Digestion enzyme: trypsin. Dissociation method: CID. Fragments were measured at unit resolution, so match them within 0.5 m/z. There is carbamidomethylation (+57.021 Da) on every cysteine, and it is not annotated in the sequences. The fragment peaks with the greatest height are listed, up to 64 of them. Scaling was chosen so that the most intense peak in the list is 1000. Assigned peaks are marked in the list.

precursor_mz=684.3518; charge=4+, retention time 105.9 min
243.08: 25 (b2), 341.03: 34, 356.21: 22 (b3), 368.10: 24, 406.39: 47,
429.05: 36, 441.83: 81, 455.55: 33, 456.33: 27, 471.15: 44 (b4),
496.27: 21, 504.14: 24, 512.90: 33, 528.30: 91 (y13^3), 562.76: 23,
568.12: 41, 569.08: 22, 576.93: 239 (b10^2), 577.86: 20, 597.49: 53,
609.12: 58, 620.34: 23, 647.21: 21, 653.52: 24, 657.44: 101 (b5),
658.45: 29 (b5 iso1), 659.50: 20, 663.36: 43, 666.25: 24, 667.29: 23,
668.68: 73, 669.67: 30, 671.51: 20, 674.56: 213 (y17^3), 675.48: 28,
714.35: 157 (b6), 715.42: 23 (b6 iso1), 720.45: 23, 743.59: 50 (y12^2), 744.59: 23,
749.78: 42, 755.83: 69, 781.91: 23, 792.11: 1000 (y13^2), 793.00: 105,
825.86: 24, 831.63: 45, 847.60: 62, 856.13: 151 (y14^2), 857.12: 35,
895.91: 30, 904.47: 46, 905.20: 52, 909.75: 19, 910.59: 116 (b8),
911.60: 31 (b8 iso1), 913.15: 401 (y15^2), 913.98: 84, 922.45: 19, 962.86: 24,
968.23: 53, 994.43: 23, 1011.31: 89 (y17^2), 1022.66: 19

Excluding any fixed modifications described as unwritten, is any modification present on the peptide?
None.

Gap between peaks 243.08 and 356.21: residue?
The peaks are 113.13 apart, matching leucine or isoleucine (L/I) with residue mass 113.08.

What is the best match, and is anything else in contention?
NKIDWGPVNQPISEEAFERLYTK - 0.99

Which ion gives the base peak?
Ion: y13^2. m/z: 792.11. Corresponds to the last 13 residues (PISEEAFERLYTK), charge 2+.

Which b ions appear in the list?
b2, b3, b4, b5, b6, b8 and b10.

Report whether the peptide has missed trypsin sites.
2, after K2 and R19.